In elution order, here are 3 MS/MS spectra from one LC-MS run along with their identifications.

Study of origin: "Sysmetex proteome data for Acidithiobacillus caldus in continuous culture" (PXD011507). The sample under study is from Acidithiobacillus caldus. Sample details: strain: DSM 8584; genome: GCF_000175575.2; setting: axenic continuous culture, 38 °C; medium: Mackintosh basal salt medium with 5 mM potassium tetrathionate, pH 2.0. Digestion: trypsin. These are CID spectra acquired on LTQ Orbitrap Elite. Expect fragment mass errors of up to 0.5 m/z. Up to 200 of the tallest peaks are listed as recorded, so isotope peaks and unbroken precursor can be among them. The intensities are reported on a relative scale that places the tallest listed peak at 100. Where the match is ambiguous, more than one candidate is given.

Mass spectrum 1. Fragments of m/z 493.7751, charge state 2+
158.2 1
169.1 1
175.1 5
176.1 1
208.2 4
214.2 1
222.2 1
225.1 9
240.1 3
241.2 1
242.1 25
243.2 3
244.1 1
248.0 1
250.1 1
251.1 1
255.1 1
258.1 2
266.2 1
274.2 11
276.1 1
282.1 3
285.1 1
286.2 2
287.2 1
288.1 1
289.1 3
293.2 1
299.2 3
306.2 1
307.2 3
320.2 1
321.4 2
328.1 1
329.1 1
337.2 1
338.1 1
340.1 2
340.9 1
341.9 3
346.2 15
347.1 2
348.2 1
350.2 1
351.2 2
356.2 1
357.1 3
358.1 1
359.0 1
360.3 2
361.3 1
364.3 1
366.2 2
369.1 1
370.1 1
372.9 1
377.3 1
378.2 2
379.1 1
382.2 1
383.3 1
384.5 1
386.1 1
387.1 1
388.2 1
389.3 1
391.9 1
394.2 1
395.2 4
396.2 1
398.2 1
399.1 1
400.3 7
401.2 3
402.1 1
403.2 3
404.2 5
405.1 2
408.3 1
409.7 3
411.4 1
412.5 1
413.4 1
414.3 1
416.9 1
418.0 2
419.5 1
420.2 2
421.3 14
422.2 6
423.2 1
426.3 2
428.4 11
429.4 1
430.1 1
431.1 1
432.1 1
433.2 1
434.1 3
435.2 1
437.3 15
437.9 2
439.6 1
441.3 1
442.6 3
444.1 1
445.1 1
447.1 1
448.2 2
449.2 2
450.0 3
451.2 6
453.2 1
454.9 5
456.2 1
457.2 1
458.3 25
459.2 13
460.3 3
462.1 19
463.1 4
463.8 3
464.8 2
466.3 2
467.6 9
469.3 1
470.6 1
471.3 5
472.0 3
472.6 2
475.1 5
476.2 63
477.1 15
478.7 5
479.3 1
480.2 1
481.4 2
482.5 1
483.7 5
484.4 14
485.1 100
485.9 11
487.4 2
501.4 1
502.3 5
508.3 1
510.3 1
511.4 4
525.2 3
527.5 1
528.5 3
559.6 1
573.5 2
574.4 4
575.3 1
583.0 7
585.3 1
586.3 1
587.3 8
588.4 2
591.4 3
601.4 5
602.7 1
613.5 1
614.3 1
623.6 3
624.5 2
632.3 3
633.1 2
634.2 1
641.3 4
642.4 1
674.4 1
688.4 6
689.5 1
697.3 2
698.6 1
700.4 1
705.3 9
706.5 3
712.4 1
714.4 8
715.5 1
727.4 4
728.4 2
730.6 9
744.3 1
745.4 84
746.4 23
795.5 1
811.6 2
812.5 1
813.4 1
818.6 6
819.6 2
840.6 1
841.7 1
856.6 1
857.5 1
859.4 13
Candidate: LQGTQLGNR
Chance of being right: 99%
Alternative assignments: none
PTMs: none | Chemical formula: C40H71N15O14 | Theoretical neutral mass: 985.5305 Da | Bonds covered: 7 of 8
Fragment annotation:
mz,ion
175.1,y1
289.1,y2
346.2,y3
587.3,y5
688.4,y6
745.4,y7
437.3,y8++
242.1,b2
299.2,b3
400.3,b4
641.3,b6
727.4,y7-H2O
428.4,y8-H2O++
225.1,b2-NH3
282.1,b3-NH3
485.1,precursor-H2O++
401.2,b4 iso1
588.4,y5 iso1
642.4,b6 iso1
689.5,y6 iso1
728.4,y7-H2O iso1
746.4,y7 iso1

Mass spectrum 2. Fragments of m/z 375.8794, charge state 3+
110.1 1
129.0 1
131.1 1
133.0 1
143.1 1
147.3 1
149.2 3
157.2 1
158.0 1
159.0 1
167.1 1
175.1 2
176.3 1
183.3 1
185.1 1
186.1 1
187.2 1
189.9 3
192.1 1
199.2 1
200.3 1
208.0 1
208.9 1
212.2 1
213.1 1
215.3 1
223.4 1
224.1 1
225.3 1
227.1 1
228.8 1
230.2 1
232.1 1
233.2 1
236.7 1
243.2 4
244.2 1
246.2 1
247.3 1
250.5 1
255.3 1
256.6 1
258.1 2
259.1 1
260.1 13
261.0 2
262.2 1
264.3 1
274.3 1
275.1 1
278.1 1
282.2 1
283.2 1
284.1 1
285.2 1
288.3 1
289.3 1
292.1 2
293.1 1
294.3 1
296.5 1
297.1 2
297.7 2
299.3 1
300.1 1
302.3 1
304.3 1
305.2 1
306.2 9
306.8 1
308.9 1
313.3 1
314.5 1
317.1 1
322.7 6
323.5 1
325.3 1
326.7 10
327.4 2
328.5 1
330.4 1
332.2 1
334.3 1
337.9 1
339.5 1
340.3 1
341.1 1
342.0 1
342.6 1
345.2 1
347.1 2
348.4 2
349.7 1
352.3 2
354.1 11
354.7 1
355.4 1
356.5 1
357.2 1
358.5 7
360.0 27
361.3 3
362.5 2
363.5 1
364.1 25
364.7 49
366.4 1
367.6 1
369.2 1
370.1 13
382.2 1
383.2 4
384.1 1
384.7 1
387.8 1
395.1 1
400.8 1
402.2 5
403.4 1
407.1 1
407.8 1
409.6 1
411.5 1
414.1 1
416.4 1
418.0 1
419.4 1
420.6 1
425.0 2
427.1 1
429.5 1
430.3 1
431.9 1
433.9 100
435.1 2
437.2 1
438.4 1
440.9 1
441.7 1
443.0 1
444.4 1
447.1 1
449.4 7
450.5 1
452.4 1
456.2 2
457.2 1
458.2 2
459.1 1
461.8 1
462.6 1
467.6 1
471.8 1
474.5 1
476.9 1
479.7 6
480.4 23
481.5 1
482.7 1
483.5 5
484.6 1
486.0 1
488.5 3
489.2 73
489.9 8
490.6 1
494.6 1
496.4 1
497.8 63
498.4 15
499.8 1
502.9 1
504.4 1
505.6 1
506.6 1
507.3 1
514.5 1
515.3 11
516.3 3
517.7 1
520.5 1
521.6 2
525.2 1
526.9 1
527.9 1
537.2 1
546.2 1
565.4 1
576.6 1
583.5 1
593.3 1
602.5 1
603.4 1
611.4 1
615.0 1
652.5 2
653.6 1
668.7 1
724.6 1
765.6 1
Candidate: MQTLHLNIR
Chance of being right: 99%
Alternative assignments: none
PTMs: none | Chemical formula: C48H84N16O13S | Theoretical neutral mass: 1124.6124 Da | Bonds covered: 6 of 8
Fragment annotation:
mz,ion
402.2,y3
515.3,y4
326.7,y5++
383.2,y6++
433.9,y7++
497.8,y8++
260.1,b2
361.3,b3
306.2,b5++
243.2,b2-NH3
354.1,b6-H2O++ or b6-NH3++
370.1,precursor-H2O+++
403.4,y3 iso1
516.3,y4 iso1

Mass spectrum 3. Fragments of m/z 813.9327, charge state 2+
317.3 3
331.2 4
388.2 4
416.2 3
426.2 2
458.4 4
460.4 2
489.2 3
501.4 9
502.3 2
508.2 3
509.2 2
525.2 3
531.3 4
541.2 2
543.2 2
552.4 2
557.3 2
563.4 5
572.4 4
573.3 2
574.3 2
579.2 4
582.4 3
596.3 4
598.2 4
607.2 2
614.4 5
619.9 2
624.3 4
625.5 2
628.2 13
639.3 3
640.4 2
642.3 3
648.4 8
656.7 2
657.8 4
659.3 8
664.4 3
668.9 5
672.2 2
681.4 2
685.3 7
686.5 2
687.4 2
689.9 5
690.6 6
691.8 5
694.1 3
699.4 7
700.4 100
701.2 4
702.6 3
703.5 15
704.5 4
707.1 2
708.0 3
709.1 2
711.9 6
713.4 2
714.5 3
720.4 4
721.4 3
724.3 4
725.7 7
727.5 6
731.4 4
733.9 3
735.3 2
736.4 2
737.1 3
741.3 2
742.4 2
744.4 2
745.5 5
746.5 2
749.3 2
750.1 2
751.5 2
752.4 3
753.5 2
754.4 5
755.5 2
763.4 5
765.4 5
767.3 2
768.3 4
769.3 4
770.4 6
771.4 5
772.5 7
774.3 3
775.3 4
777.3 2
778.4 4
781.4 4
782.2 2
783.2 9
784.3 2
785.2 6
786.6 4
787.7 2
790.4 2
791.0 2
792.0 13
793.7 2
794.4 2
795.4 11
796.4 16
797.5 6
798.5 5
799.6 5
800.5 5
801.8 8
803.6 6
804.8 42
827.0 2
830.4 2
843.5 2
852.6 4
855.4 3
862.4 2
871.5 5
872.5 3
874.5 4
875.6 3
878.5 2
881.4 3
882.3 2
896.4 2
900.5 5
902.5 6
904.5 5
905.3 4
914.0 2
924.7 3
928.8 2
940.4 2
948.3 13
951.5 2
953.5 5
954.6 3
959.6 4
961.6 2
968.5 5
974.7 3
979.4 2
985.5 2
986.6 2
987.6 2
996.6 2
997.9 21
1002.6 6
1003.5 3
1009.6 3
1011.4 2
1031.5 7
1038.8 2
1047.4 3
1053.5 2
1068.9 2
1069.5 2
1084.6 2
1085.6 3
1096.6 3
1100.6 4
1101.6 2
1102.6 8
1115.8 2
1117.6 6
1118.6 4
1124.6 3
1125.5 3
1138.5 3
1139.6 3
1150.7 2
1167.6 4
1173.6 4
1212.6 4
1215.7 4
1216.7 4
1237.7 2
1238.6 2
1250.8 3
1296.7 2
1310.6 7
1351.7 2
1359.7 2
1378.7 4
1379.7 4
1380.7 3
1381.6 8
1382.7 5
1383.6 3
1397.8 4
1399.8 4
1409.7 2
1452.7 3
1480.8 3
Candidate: LNPEAAMQLQAELAK
Chance of being right: 99%
Alternative assignments: none
PTMs: none | Chemical formula: C70H119N19O23S | Theoretical neutral mass: 1625.8447 Da | Bonds covered: 12 of 14
Fragment annotation:
mz,ion
331.2,y3
460.4,y4
531.3,y5
659.3,y6
772.5,y7
900.5,y8
1031.5,y9
1102.6,y10
1173.6,y11
1399.8,y13
700.4,y13++
525.2,b5
596.3,b6
855.4,b8
968.5,b9
1096.6,b10
1167.6,b11
1409.7,b13
1480.8,b14
1085.6,y10-NH3
579.2,b6-NH3
804.8,precursor-H2O++